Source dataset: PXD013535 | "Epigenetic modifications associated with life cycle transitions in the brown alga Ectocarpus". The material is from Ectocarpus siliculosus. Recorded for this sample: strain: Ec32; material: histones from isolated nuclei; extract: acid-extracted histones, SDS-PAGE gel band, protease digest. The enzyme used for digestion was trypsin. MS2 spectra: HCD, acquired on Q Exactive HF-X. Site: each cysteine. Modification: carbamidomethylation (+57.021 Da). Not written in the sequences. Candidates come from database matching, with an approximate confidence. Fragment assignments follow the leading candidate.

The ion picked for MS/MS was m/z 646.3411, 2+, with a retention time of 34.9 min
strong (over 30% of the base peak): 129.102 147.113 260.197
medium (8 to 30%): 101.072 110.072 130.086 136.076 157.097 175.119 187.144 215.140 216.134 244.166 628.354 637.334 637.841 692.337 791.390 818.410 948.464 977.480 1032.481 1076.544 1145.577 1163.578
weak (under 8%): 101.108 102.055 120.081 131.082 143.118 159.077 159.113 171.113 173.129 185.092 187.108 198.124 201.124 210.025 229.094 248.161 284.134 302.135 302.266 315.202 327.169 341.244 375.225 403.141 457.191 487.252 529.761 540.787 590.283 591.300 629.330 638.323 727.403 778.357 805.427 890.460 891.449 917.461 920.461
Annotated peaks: y1 at 147.113, y2 at 260.197, y3 at 375.225, y5 at 591.300, y6 at 692.337, y7 at 805.427, y8 at 920.461, y9 at 977.480, y10 at 1076.544, y11 at 1163.578, b2 at 216.134, b3 at 315.202, b5 at 487.252, b9 at 917.461, b10 at 1032.481, b11 at 1145.577, y1-H2O at 129.102, y1-NH3 at 130.086, b2-H2O at 198.124, a1 at 101.108, precursor-H2O²⁺ at 637.334, E immonium at 102.055, precursor-H2O²⁺ iso1 at 637.841
Best hit: KSVGDLTSEDLK [0.99]
Elemental formula: C54H94N14O22
Precursor mass error: +0.7 ppm
Explained intensity: 56%
Bonds covered: 10 of 11
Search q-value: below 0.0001
Species: Ectocarpus siliculosus
Measured neutral mass: 1290.668 Da